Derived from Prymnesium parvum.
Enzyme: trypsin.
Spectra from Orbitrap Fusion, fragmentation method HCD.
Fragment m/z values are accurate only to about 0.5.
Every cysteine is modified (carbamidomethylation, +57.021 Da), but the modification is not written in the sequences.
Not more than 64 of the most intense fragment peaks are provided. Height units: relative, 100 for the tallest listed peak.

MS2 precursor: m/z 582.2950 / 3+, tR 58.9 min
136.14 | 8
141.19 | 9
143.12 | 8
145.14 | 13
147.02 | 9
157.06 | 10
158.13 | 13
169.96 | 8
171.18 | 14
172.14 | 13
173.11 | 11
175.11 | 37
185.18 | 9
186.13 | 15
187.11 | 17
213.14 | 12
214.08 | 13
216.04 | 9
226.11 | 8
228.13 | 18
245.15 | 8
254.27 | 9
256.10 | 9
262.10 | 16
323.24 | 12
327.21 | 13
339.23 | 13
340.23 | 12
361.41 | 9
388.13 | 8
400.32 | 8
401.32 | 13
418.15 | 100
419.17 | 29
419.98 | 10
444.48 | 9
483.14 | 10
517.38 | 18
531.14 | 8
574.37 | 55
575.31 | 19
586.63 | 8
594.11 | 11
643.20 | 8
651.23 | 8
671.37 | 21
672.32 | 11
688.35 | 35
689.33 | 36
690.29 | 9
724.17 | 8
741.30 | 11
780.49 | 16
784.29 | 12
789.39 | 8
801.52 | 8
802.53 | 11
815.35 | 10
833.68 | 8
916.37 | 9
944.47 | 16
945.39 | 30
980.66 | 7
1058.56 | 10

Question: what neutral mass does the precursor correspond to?
It comes to 1743.863 Da, via (m/z − 1.00728) × 3.

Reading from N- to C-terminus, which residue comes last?
It is arginine (R).

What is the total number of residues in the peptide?
18 amino acid residues.

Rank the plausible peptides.
- KVGDDGVSGELNGVGVSR - 99%

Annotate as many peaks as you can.
b3^2+ 143.12; y1-H2O 157.06; y1-NH3 158.13; y1 175.11; b2 228.13; y2-NH3 245.15; y2 262.10; y4 418.15; y4 iso1 419.17; y5 517.38; y6 574.37; y6 iso1 575.31; b7 671.37; b7 iso1 672.32; y7 688.35; b8-NH3 741.30; y8 801.52; b9 815.35; b10 944.47

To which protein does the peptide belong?
Acyl-CoA dehydrogenase (AB1Y20_015224, A0AB34JW50), residues 259 to 276.

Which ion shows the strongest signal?
m/z 418.15, ion y4, the last 4 residues (GVSR), charge 1+.

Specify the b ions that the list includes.
b2, b3, b7, b9 and b10.